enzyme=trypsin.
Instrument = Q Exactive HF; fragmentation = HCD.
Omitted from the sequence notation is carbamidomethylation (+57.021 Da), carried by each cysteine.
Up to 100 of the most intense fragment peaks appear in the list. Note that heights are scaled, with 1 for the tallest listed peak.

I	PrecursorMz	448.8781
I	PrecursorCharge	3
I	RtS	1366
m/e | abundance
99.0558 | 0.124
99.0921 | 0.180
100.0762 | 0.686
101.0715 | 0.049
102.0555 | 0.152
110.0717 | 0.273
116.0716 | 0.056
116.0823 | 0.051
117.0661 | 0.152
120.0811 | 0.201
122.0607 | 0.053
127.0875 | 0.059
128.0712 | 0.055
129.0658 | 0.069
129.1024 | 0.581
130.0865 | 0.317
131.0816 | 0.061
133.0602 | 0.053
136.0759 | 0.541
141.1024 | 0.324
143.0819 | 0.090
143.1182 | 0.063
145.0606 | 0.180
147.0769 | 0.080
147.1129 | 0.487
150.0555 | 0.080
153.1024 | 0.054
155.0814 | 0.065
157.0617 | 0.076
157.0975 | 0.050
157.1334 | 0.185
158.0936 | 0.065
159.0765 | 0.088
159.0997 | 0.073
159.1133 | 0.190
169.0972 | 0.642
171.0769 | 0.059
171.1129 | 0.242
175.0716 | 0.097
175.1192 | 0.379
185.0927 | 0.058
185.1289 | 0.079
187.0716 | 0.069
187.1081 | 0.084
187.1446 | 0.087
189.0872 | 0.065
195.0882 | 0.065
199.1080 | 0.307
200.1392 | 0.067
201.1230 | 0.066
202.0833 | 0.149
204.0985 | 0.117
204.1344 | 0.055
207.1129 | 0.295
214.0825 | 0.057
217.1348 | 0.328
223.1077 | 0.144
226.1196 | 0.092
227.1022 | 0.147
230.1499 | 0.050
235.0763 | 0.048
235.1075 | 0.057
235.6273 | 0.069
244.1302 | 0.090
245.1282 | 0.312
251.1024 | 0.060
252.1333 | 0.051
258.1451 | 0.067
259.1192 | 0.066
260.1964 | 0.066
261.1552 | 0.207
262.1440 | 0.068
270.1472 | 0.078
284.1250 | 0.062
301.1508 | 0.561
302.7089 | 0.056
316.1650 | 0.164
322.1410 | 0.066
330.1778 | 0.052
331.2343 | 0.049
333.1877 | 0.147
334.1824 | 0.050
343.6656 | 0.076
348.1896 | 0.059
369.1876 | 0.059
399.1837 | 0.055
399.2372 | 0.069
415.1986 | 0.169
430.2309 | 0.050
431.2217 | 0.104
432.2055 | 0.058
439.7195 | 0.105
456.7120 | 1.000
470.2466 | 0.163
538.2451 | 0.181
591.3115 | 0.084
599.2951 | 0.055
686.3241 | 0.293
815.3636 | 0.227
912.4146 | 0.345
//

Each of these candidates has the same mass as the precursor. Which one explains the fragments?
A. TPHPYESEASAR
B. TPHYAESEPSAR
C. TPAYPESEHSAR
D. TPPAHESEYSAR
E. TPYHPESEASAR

C fits best. Matched b and y fragment ions: 5 for A, 3 for B, 13 for C, 3 for D and 3 for E.

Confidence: high
Peaks accounted for: 175.1192 is y_1, 333.1877 is y_3, 470.2466 is y_4, 235.6273 is y_4 2+, 599.2951 is y_5, 686.3241 is y_6, 343.6656 is y_6 2+, 815.3636 is y_7, 912.4146 is y_8, 456.7120 is y_8 2+, 538.2451 is y_9 2+, 199.1080 is b_2, 270.1472 is b_3, 158.0936 is y_1-NH3, 316.1650 is y_3-NH3, 399.1837 is y_7-H2O 2+, 252.1333 is b_3-H2O, 415.1986 is b_4-H2O, 171.1129 is a_2, 102.0555 is imm. E, 110.0717 is imm. H, 136.0759 is imm. Y